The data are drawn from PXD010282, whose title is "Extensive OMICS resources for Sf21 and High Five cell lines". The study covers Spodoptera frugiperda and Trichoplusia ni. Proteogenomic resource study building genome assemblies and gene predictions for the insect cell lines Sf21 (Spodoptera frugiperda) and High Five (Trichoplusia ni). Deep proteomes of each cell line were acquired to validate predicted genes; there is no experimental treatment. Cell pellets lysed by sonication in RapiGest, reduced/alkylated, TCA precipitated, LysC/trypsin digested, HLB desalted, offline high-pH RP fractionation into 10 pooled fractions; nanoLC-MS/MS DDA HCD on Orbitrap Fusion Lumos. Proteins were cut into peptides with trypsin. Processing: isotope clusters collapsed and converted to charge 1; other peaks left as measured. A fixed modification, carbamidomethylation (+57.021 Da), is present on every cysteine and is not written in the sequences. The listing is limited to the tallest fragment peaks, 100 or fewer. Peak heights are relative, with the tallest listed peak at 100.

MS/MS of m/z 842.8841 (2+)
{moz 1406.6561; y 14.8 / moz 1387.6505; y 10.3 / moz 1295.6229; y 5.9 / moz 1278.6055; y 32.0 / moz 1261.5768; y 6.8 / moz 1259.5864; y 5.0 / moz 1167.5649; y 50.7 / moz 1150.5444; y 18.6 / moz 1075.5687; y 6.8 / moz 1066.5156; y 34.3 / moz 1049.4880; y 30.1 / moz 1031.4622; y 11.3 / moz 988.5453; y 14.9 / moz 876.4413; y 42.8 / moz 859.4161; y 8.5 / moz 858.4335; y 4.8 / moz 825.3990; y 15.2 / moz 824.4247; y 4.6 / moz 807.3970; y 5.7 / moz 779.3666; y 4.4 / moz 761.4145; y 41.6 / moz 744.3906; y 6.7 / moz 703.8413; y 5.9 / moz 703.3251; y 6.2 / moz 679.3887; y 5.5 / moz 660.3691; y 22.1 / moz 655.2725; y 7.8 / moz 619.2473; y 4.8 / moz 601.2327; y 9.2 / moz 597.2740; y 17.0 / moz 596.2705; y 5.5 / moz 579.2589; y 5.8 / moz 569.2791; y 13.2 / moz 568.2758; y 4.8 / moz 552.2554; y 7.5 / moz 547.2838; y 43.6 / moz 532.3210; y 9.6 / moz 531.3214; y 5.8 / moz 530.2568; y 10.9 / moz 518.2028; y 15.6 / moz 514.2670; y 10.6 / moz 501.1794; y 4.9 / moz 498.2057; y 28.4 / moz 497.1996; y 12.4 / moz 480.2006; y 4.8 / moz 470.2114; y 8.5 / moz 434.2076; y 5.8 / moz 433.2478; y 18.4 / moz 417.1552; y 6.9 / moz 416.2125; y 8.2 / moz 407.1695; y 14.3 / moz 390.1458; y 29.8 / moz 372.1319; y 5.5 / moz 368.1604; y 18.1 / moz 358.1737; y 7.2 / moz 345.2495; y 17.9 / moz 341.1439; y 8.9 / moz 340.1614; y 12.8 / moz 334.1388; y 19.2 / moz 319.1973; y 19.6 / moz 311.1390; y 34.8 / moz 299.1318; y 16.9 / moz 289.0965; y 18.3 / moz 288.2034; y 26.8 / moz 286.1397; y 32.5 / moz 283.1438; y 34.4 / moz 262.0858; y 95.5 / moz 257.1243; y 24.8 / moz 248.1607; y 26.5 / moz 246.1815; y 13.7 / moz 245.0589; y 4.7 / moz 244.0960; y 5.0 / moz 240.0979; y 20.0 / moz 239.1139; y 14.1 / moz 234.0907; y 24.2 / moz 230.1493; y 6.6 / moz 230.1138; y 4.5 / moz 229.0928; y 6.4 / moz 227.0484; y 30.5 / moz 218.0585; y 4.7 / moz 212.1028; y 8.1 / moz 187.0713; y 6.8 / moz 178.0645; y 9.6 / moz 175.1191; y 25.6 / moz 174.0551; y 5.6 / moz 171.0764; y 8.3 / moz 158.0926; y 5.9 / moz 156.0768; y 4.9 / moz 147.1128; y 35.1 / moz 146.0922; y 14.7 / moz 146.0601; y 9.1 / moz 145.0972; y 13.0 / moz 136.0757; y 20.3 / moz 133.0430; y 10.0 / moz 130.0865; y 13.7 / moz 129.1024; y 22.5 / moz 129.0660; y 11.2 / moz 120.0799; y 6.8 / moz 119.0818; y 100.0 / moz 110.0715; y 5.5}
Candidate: TCQQTW(kyn)DTLNNATK
Probability: 90%
Molecular formula: C68H109N21O27S | Bond coverage: 11 of 13 | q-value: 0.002
Fragment assignments:
147.1128  y1
248.1607  y2
319.1973  y3
547.2838  y5
660.3691  y6
761.4145  y7
876.4413  y8
1066.5156  y9
1167.5649  y10
1295.6229  y11
262.0858  b2
390.1458  b3
518.2028  b4
619.2473  b5
129.1024  y1-H2O
130.0865  y1-NH3
230.1493  y2-H2O
416.2125  y4-NH3
530.2568  y5-NH3
744.3906  y7-NH3
858.4335  y8-H2O
859.4161  y8-NH3
1049.4880  y9-NH3
1150.5444  y10-NH3
1278.6055  y11-NH3
1406.6561  y12-NH3
372.1319  b3-H2O
501.1794  b4-NH3
234.0907  a2
212.1028  int(QT-H2O)
229.0928  int(NN)
230.1138  int(QT)
257.1243  int(QQ)
289.0965  int(CQ)
340.1614  int(QQT-H2O)
358.1737  int(QQT)
417.1552  int(CQQ)
133.0430  immonium C(cam)